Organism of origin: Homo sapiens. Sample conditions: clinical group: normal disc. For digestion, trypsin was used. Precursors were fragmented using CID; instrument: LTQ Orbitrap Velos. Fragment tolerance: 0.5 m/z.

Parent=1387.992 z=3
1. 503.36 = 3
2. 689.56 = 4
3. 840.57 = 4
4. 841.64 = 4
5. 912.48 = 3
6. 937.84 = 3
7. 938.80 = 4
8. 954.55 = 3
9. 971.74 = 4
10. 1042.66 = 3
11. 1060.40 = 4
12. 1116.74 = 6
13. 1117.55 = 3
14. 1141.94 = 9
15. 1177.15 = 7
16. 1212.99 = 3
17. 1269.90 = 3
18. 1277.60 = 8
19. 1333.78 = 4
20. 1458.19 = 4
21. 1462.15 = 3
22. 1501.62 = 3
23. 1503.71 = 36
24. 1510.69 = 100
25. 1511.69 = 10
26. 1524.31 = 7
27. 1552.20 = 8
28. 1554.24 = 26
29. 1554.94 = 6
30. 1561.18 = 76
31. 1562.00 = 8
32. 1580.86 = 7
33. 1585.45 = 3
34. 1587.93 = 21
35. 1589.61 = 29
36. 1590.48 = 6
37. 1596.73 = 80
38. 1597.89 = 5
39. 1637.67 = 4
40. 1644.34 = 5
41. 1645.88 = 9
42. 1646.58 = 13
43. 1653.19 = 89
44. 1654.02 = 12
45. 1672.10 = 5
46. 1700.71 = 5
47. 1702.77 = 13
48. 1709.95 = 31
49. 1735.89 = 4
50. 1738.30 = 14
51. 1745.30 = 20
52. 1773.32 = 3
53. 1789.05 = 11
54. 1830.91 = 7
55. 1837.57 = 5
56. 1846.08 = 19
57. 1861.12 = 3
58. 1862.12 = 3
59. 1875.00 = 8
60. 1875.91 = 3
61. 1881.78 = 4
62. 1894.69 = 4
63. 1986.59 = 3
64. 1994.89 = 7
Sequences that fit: no reliable match